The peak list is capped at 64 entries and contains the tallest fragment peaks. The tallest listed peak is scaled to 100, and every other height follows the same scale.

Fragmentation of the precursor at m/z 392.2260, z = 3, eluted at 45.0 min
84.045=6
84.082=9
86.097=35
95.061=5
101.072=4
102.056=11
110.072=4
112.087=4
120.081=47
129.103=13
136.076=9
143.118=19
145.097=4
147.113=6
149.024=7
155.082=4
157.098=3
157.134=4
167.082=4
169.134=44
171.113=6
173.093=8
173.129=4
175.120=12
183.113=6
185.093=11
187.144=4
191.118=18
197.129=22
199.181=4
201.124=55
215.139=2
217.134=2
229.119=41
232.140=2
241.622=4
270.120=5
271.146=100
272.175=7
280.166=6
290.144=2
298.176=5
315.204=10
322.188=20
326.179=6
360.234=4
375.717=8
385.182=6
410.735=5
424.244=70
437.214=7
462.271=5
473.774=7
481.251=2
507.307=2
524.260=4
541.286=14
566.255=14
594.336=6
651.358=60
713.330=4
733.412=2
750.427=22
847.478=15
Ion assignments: 84.045 [imm E-H2O], 84.082 [imm K-NH3], 102.056 [imm E], 112.087 [imm R-NH3], 120.081 [imm F], 129.103 [int(VG-CO)], 157.098 [int(VG)], 169.134 [int(VP-CO)], 175.120 [y1], 197.129 [int(VP)], 201.124 [a2], 229.119 [b2], 232.140 [y2], 326.179 [y6++], 360.234 [y3], 375.717 [y7++], 424.244 [y8++], 473.774 [y9++], 507.307 [y4], 594.336 [y5], 651.358 [y6], 750.427 [y7], 847.478 [y8]
Peptide matches: {"VEVPVGSFKGR": "secure"}
Modified residues: none
Chemical formula: C53H87N15O15
Precursor error: +4.7 ppm
Explained intensity: 54%
Bonds covered: 9 of 10
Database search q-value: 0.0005
From protein: Plectin (Plec, Q9QXS1)
Location: 3383-3393
Organism: Mus musculus
Observed mass: 1173.656 Da
Order not fixed by the main ion series: V1-E2

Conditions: Species listed for the study: Homo sapiens and Mus musculus. The sample: material: cortex; genotype: wild type; treatment: immunoprecipitation with anti-CUL3; time: adult; extract: immunoprecipitate. The proteins had been digested by trypsin. Recorded with HCD fragmentation (instrument: Q Exactive).